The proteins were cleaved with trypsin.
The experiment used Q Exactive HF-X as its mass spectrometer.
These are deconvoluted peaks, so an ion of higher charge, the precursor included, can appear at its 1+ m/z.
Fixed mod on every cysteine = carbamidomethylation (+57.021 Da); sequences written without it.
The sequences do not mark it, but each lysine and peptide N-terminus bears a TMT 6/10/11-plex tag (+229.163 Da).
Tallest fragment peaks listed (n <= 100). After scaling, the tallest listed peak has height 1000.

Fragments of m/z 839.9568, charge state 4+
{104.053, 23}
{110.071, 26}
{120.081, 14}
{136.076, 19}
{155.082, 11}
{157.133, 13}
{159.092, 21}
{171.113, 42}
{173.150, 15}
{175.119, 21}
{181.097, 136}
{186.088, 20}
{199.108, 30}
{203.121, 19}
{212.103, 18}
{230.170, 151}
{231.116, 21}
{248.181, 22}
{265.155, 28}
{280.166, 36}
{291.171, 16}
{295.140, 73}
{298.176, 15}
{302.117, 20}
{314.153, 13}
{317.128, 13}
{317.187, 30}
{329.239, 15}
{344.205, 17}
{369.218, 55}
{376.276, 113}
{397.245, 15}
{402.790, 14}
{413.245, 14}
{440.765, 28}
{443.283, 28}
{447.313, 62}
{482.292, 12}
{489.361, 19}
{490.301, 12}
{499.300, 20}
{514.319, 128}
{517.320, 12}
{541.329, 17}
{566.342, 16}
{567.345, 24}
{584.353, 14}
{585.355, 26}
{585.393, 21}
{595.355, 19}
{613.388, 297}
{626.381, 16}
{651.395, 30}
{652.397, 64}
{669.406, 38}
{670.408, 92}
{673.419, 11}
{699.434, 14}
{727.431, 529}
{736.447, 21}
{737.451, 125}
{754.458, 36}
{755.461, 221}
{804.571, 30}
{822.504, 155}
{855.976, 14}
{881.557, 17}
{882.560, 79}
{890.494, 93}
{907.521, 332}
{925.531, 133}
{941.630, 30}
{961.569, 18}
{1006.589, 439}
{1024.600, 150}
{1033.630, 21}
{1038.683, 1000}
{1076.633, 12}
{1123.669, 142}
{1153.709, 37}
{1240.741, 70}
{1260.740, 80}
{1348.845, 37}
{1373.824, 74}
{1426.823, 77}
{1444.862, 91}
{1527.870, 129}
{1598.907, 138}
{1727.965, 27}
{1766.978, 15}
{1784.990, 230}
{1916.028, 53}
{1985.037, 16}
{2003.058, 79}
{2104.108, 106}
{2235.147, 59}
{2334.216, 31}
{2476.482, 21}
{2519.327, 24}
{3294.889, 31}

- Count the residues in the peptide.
  It contains 25 residues.

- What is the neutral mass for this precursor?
  The m/z less the proton mass (1.00728), all multiplied by 4, is 3355.798 Da.

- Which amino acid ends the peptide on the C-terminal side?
  Lysine, symbol K.

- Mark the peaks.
  imm M: 104.053
imm H: 110.071
imm W: 159.092
AV internal: 171.113
PT-H2O internal: 181.097
NA internal: 186.088
PT internal: 199.108
VM-CO internal: 203.121
NP internal: 212.103
whole tag: 230.170
VM internal: 231.116
PTV-H2O internal: 280.166
PTV internal: 298.176
MGQ internal: 317.128
b1: 329.239
y1: 376.276
PTVV internal: 397.245
y3^2: 402.790
b2: 443.283
y2: 447.313
b3: 514.319
a4: 585.393
b4: 613.388
a5: 699.434
b5: 727.431
y3: 804.571
b7-H2O: 907.521
b7: 925.531
y4: 941.630
b8-H2O: 1006.589
b8: 1024.600
y5: 1038.683
b9: 1123.669
y6: 1153.709
y7: 1240.741
y8: 1426.823
y9: 1527.870
y10: 1598.907
y14-NH3: 1985.037

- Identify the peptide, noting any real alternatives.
  VNAVNPTVVMTSMGQATWSDPHKAK
Reliability: confident